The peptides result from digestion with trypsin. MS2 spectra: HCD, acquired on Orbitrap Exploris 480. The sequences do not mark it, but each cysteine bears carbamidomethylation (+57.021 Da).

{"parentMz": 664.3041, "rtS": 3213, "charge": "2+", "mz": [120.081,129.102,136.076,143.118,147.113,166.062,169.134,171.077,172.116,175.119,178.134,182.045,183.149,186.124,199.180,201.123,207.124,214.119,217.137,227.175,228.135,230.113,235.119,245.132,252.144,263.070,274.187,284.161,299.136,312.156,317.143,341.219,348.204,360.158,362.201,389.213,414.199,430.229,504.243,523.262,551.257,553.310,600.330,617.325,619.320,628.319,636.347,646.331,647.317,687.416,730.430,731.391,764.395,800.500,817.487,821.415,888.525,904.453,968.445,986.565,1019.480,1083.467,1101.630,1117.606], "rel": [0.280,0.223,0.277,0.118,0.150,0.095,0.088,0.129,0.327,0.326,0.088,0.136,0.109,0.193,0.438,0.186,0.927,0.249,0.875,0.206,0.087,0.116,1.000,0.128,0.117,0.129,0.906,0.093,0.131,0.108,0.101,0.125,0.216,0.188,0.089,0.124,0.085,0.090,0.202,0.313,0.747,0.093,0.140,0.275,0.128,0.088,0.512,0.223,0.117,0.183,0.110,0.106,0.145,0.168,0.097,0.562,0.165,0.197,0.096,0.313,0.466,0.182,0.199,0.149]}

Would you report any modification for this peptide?
Yes, as follows: oxidation on M4.

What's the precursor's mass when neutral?
Multiplying (m/z − 1.00728) by 2 gives a neutral mass of 1326.594 Da.

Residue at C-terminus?
R, arginine.

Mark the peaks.
120.081 imm(F), 175.119 y1, 217.137 a2, 245.132 b2, 274.187 y2, 360.158 b3, 389.213 y3, 504.243 y4, 617.325 y5, 764.395 y6, 821.415 y7, 904.453 y8-CH4SO, 968.445 y8, 1019.480 y9-CH4SO, 1083.467 y9

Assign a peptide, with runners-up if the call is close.
MLDM(+15.99)GFIDDVR (99%)